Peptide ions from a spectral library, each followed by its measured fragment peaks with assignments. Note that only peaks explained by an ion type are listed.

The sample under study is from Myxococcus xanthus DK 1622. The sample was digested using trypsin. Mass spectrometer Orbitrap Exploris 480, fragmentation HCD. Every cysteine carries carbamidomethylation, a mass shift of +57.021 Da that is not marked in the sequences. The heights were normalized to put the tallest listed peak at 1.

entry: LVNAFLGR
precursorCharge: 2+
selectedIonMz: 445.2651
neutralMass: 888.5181
mass_to_charge: [677.373, 492.292, 563.331, 776.439, 345.224, 660.346, 285.157, 327.202, 333.155, 328.199]
I: [1.00, 0.17, 0.16, 0.15, 0.13, 0.09, 0.05, 0.04, 0.04, 0.03]
label: ["y6", "y4", "y5", "y7", "y3", "y6-NH3", "int(VNA)", "b3", "int(NAF)", "y3-NH3"]
Confidence in the match: 99%